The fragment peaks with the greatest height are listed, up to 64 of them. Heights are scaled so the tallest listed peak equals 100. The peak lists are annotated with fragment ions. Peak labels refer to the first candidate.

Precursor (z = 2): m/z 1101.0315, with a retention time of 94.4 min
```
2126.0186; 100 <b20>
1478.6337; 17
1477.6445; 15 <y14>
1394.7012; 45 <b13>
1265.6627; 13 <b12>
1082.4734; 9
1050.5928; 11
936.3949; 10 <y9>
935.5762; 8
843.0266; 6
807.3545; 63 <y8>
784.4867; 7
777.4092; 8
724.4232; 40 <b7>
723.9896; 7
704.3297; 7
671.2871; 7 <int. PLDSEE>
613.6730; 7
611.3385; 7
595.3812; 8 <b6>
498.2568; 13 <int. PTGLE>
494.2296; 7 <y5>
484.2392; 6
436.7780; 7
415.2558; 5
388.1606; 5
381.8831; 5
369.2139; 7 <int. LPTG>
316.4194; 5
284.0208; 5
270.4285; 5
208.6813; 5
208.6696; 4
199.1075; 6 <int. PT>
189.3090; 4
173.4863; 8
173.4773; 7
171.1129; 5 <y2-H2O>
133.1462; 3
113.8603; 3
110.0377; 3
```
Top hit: LLPTGLEPLDSEEPSETM(+15.99)GLG - 90%
Calculated mass: 2200.0457 Da | Matched intensity: 66% | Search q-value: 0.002 | Protein: Podocalyxin-like protein 2 (PODXL2, Q9NZ53) | Position in protein: 51-71 | Organism: Homo sapiens

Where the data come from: The biological material was derived from Homo sapiens. Sample conditions: run type: fraction series; strain: SK-N-MC expressing HLA-A*02:01; material: cells; health: Ewing sarcoma; treatment: untreated; extract: HLA class I peptides (bb7.2 immunoprecipitation); fraction: 10. Keep in mind that nobody digested this sample with a protease before measuring it. Acquisition instrument: Orbitrap Fusion.